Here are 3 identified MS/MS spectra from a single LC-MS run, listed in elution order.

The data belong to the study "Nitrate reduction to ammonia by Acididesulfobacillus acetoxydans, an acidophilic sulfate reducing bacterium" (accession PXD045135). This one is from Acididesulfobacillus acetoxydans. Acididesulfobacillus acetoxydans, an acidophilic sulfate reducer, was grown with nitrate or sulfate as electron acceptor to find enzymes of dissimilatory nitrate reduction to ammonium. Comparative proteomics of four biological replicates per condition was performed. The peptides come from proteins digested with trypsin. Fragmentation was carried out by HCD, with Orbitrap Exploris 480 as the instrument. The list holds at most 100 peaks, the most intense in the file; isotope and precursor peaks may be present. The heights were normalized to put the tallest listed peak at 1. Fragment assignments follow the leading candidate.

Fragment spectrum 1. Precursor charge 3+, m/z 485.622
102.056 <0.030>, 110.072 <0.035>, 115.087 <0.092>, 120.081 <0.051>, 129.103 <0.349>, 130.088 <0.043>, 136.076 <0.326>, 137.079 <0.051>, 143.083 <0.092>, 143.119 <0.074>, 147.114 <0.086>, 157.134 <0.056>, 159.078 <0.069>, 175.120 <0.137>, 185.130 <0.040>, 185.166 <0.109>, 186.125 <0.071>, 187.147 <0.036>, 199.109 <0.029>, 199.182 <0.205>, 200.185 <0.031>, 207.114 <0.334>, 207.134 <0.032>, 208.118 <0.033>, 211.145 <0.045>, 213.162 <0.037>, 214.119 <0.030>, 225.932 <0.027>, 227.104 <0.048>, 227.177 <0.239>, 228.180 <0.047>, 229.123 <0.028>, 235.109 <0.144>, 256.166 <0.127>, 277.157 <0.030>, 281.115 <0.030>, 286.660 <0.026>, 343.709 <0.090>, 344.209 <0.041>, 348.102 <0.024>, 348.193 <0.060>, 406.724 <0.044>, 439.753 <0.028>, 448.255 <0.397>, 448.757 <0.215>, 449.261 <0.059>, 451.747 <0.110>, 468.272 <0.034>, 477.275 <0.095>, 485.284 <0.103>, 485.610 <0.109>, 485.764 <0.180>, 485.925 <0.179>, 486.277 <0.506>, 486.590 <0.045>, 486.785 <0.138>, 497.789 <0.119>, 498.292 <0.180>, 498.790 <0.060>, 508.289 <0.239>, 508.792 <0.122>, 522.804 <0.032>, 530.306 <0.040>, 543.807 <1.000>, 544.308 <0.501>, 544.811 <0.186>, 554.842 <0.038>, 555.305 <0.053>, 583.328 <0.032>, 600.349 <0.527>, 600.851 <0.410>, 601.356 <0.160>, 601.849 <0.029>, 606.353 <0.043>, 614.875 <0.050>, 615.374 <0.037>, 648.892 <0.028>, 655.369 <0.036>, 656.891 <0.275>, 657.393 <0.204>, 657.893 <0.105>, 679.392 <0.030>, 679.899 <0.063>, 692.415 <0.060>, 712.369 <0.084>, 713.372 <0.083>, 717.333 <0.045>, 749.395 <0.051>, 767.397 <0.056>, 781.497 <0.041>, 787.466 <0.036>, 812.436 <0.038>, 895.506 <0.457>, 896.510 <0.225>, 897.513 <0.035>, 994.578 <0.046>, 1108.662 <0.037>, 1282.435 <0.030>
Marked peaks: 175.120 [y1 +R], 530.306 [y6], 343.709 [y7(2+) +R], 451.747 [y9(2+) +TD], 508.289 [y10(2+) +L], 543.807 [y11(2+) +A], 600.349 [y12(2+) +I], 656.891 [y13(2+) +L], 692.415 [y14(2+) +A], 143.083 [b2 +AA], 256.166 [b3 +L], 115.087 [a2], 344.209 [y7(2+)+i], 508.792 [y10(2+)+i], 544.308 [y11(2+)+i], 544.811 [y11(2+)+2i], 600.851 [y12(2+)+i], 601.356 [y12(2+)+2i], 657.393 [y13(2+)+i], 657.893 [y13(2+)+2i]
Peptide: AALIALTDRGGAVAR (confident)

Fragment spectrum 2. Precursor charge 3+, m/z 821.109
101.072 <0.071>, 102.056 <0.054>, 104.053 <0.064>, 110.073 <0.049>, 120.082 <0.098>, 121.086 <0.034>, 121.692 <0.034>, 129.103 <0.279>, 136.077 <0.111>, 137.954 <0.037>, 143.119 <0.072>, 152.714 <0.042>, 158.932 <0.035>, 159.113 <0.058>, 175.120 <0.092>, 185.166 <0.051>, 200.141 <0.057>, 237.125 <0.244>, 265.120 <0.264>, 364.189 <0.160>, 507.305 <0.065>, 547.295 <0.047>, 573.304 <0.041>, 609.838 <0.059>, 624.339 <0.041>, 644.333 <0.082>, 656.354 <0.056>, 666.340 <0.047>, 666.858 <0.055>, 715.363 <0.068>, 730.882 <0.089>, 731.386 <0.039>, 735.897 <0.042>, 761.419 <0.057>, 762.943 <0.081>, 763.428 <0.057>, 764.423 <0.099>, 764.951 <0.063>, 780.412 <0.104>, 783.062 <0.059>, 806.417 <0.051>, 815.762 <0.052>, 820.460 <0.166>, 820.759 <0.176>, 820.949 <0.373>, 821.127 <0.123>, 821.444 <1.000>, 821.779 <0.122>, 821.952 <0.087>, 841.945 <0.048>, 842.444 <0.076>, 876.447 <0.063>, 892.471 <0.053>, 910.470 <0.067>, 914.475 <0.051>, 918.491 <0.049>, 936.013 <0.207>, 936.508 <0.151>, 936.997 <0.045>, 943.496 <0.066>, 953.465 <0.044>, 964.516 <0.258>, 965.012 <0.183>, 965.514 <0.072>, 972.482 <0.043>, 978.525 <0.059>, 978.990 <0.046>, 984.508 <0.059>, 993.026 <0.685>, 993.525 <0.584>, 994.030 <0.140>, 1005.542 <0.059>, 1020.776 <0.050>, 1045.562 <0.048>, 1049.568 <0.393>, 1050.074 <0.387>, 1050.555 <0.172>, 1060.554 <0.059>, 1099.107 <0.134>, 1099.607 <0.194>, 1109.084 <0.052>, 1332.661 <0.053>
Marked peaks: 175.120 [y1 +R], 666.858 [y13(2+)], 730.882 [y14(2+) +Q], 780.412 [y15(2+) +V], 936.013 [y18(2+) +PTL], 964.516 [y19(2+) +G], 993.026 [y20(2+) +G], 1049.568 [y21(2+) +L], 1099.107 [y22(2+) +V], 265.120 [b2 +TY], 364.189 [b3 +V], 943.496 [y9-NH3], 984.508 [y20-NH3(2+)], 573.304 [b6-H2O], 237.125 [a2], 101.072 [immonium Q], 136.077 [immonium Y], 731.386 [y14(2+)+i], 936.508 [y18(2+)+i], 965.012 [y19(2+)+i], 965.514 [y19(2+)+2i], 993.525 [y20(2+)+i], 994.030 [y20(2+)+2i], 1050.074 [y21(2+)+i], 1099.607 [y22(2+)+i]
Peptide: TYVLGGPTLVQDISGATRLAGTDR (fairly confident)

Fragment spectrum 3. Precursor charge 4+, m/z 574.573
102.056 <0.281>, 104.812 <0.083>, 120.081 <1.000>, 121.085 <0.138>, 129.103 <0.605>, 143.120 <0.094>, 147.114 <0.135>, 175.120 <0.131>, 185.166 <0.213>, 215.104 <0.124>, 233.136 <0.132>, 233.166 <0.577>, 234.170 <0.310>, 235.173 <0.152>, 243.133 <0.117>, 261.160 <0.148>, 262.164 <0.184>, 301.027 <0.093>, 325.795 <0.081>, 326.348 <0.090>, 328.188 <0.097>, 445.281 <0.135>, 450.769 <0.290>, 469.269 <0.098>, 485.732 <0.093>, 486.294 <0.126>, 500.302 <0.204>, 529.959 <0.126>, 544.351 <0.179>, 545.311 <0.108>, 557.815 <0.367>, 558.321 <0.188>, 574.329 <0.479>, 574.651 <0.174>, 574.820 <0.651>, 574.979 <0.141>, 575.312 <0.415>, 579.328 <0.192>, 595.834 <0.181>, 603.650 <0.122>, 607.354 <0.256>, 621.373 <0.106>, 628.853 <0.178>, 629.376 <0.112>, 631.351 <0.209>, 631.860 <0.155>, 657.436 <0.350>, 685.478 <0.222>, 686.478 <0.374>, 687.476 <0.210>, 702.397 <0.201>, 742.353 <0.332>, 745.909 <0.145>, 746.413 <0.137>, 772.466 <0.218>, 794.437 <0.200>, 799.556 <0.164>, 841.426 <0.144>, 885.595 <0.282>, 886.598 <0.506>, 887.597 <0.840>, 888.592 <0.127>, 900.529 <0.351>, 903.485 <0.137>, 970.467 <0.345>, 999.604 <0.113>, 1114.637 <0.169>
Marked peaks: 147.114 [y1 +K], 445.281 [y4 +NLA], 544.351 [y5 +V], 657.436 [y6 +L], 595.834 [b12(2+)], 631.351 [b13(2+) +A], 129.103 [y1-H2O], 102.056 [immonium E], 120.081 [immonium F], 121.085 [immonium F+i]
Peptide: KVLADLAVHDAGAFTELVNLAK (fairly confident)